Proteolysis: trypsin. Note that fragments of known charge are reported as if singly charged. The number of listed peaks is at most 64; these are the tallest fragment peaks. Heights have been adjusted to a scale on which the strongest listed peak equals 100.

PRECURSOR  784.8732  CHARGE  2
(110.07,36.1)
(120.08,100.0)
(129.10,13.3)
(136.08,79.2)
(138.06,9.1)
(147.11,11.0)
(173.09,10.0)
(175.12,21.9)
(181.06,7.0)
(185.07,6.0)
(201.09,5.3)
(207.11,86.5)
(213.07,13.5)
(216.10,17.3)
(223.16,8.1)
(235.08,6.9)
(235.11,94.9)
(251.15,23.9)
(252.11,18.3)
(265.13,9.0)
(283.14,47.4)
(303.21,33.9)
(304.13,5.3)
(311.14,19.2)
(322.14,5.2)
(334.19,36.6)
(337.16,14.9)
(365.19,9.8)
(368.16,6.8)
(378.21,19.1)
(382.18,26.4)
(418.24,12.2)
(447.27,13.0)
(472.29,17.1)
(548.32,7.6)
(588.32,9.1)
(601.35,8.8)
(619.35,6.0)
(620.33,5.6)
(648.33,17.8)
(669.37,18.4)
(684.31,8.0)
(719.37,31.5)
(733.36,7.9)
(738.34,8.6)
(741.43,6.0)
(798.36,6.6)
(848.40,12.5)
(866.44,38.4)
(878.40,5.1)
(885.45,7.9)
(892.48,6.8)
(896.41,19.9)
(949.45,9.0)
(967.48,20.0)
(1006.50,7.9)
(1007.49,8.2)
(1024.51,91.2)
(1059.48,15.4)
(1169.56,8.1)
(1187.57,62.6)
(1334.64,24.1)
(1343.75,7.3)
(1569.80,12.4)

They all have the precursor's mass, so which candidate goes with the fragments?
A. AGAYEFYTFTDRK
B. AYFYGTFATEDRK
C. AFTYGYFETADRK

AYFYGTFATEDRK, candidate B.

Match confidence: 0.99
Assignments:
* 147.11 = y1
* 303.21 = y2
* 418.24 = y3
* 648.33 = y5
* 719.37 = y6
* 866.44 = y7
* 967.48 = y8
* 1024.51 = y9
* 1187.57 = y10
* 1334.64 = y11
* 235.11 = b2
* 382.18 = b3
* 129.10 = y1-H2O
* 1006.50 = y9-H2O
* 1007.49 = y9-NH3
* 1169.56 = y10-H2O
* 207.11 = a2
* 173.09 = int. AT
* 283.14 = int. YF-CO
* 304.13 = int. YGT-H2O
* 311.14 = int. YF
* 322.14 = int. YGT
* 368.16 = int. FYG
* 120.08 = Imm-F
* 136.08 = Imm-Y